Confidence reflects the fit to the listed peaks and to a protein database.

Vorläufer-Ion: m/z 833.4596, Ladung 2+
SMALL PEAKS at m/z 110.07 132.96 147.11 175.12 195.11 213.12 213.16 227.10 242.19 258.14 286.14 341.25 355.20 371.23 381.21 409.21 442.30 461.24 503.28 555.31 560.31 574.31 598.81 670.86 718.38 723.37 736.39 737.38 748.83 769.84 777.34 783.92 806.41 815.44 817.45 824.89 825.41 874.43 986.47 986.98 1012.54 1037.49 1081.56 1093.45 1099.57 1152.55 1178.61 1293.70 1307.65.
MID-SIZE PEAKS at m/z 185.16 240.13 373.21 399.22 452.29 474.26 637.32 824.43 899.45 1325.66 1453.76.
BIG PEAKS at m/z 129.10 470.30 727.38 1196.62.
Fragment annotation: 147.11 = y1; 373.21 = y3; 474.26 = y4; 637.32 = y5; 736.39 = y6; 899.45 = y7; 1012.54 = y8; 1099.57 = y9; 1196.62 = y10; 598.81 = y10^2+; 1325.66 = y11; 1453.76 = y12; 727.38 = y12^2+; 783.92 = y13^2+; 213.16 = b2; 341.25 = b3; 470.30 = b4; 1293.70 = b11; 129.10 = y1-H2O; 258.14 = y2-H2O; 355.20 = y3-H2O; 718.38 = y6-H2O; 1081.56 = y9-H2O; 1178.61 = y10-H2O; 1307.65 = y11-H2O; 452.29 = b4-H2O; 185.16 = a2; 442.30 = a4; 227.10 = internal EP; 242.19 = internal IK; 371.23 = internal IKE; 461.24 = internal PSLY; 560.31 = internal PSLYV; 723.37 = internal PSLYVY
Possible identities:
- VIKEPSLYVYTPEK (0.99)
Chemical formula: C79H124N16O23 | Error: +1.3 ppm | Backbone bonds with an ion: 12 of 13 | From protein: Prepilin-type N-terminal cleavage/methylation domain-containing protein (Amuc_1524, B2ULF8) | Protein positions: 203-216 | Observed mass: 1664.905 Da | Order not fixed by the main ion series: P12-E13

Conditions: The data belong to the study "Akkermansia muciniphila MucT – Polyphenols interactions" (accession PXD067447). Sample from Akkermansia muciniphila ATCC BAA-835. The sample: strain: MucT (ATCC BAA-835); material: cells; medium: basal medium; treatment: vehicle control; time: 21 h. Proteins were subjected to digestion with trypsin. The instrument in this experiment was Orbitrap Exploris 480; ions were fragmented by HCD.